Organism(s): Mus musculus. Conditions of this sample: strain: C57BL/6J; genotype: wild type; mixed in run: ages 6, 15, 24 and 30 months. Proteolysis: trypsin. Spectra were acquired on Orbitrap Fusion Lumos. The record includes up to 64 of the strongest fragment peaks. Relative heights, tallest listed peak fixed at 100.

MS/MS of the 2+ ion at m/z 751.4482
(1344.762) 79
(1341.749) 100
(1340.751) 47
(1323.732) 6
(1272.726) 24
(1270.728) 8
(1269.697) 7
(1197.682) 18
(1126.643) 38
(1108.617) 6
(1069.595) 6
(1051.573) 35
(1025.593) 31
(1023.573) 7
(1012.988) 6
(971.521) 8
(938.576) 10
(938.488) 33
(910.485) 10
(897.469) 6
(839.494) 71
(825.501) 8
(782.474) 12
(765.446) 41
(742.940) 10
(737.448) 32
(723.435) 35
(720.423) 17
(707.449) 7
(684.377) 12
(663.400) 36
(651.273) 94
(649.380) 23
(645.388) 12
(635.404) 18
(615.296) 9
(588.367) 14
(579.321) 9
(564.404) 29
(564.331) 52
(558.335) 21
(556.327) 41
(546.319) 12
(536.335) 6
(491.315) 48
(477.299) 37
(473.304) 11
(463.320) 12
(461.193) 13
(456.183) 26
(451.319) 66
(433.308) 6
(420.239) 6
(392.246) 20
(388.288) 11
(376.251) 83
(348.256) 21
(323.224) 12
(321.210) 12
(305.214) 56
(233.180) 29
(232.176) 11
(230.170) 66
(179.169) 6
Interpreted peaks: {"376.25": "b1", "839.49": "y4", "451.32": "y1", "305.21": "intact tag", "564.33": "b3", "765.45": "y3-NH3", "1126.64": "y7", "477.30": "b2", "663.40": "b4", "1051.57": "b7", "938.49": "b6", "1025.59": "y6", "564.40": "y2", "348.26": "a1", "635.40": "a4", "720.42": "b5", "645.39": "b4-H2O", "782.47": "y3", "546.32": "b3-H2O", "742.94": "prec-NH3²⁺", "1023.57": "a7", "536.34": "a3", "433.31": "y1-H2O"}
Possible peptides:
1. (+304.21)-ATSVGW(+31.99)LK(+304.21) [highly likely]
Modifications: a TMTpro tag on the N-terminus, dioxidation on W6 and a TMTpro tag on K8 | Theoretical neutral mass: 1500.8797 Da | Intensity explained: 44% | Backbone bonds with an ion: 7 of 7 | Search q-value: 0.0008 | Protein match: Choline dehydrogenase, mitochondrial (Chdh, Q8BJ64) | Residues the ladder does not order: none